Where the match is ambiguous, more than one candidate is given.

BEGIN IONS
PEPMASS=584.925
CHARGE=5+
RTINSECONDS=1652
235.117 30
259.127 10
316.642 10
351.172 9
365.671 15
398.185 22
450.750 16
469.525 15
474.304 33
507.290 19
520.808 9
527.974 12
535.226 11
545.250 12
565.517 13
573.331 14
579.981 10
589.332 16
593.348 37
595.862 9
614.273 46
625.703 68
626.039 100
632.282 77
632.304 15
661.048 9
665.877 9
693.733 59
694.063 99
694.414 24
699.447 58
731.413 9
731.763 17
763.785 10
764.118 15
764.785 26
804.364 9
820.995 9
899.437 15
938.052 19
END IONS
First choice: PHYFSPIGFPHKRPHFLYPKSRLV 99%
Share of listed intensity explained: 73%
Backbone bonds with an ion: 12 of 23
Protein: Clusterin (Clu, Q06890)
Taxon: Mus musculus
Observed mass: 2919.589 Da
Stretches of unproven order: P1-H2, K12-Y18, P19-K20, S21-V24
Assigned peaks: {"b2": 235.12, "b5 2+": 316.64, "b3": 398.19, "y4": 474.30, "int HYFS": 535.23, "b4": 545.25, "y14 3+": 593.35, "b5-H2O": 614.27, "y15 3+": 625.70, "y15 3+ iso1": 626.04, "b5": 632.28, "y17 3+": 693.73, "y17 3+ iso1": 694.06, "y6": 699.45, "y18 3+": 731.41, "y19 3+": 763.79, "y19 3+ iso1": 764.12, "y13 2+": 821.00, "b8": 899.44, "y15 2+": 938.05}

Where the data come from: Derived from Mus musculus. Recorded for this sample: material: plasma; extract: endogenous peptide extract. The peptides under study were measured in the absence of a protease digestion step. Run on timsTOF HT.